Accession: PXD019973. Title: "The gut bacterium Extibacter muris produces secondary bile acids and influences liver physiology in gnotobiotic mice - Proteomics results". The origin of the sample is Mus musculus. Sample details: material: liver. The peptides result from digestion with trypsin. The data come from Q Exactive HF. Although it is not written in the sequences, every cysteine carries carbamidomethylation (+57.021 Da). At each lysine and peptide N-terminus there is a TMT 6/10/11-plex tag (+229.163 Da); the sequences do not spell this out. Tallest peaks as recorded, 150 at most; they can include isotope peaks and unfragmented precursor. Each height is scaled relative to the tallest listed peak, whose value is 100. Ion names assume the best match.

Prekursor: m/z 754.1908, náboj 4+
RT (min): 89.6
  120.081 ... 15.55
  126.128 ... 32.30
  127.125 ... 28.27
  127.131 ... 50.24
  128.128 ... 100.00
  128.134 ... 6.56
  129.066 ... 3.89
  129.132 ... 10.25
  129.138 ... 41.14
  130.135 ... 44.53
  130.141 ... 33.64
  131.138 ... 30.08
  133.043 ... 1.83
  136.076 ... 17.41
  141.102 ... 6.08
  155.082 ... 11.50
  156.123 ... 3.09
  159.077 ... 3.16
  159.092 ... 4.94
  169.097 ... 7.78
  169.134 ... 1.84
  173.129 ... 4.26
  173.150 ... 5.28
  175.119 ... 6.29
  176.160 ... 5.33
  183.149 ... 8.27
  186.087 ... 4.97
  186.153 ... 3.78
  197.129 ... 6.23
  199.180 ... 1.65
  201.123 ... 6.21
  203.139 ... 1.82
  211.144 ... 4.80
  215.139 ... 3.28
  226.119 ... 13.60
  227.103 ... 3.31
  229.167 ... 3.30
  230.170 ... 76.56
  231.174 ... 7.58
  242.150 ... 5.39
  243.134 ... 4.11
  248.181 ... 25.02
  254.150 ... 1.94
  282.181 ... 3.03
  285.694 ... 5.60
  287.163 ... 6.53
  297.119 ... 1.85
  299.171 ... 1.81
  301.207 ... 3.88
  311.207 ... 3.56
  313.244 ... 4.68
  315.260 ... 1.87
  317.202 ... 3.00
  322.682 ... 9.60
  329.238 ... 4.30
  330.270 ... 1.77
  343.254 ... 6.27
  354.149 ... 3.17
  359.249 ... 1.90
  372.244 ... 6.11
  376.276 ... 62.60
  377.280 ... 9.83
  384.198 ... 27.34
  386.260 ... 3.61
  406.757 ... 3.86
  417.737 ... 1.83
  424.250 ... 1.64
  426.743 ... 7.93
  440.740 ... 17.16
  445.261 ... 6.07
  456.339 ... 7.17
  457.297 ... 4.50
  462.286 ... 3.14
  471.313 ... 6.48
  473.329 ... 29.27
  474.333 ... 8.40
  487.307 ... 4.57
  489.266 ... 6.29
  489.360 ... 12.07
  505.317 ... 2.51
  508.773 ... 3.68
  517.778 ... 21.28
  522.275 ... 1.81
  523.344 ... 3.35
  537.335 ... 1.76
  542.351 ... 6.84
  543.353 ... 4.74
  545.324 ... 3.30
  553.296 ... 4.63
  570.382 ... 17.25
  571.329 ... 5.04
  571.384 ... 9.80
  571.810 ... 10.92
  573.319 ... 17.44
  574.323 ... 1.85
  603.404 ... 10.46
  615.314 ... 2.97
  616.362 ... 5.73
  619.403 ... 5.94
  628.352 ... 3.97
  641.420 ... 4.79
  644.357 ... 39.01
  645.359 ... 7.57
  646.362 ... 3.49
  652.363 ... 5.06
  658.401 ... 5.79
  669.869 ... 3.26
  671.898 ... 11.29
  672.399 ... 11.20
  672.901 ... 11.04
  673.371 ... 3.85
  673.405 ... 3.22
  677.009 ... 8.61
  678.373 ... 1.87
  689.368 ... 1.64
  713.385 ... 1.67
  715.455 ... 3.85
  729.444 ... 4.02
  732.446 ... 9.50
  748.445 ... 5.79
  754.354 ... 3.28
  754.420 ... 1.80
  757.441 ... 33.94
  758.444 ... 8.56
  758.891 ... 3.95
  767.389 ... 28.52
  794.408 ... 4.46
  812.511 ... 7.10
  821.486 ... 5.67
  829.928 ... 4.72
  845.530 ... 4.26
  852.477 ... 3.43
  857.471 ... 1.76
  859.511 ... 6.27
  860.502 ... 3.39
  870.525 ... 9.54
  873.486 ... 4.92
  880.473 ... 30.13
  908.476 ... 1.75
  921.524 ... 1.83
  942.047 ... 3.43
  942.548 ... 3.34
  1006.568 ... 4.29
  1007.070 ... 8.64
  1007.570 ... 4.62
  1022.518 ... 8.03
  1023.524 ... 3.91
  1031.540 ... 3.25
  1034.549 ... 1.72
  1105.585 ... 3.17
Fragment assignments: 376.276 y1, 489.360 y2, 603.404 y3, 732.446 y4, 845.530 y5, 859.511 y11^2, 317.202 b1, 445.261 b2, 573.319 b3, 644.357 b4, 757.441 b5, 870.525 b6, 359.249 y1-NH3, 545.324 a3, 616.362 a4, 729.444 a5, 299.171 int LQG, 673.371 int AEKD, 673.405 int KDSL, 689.368 int EKDS, 230.170 cleaved tag, 126.128 reporter ion, 127.125 reporter ion, 127.131 reporter ion, 128.128 reporter ion, 128.134 reporter ion, 129.132 reporter ion, 129.138 reporter ion, 130.135 reporter ion, 130.141 reporter ion, 131.138 reporter ion, 231.174 cleaved tag isotope, 377.280 y1 isotope, 574.323 b3 isotope, 645.359 b4 isotope, 646.362 b4 2nd isotope, 758.444 b5 isotope
Sequence: SQQALLQGQLAEKDSLIENLK
Confidence in the match: 99%
PTMs: only the fixed ones
Calculated mass: 3012.7428 Da
Mass error: -2.9 ppm
Intensity explained: 50%
Bond coverage: 12 of 20
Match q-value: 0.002
Protein: General vesicular transport factor p115 (Uso1, Q9Z1Z0)
Taxon: Mus musculus
Order taken from the database: Q7-L10, A11-L16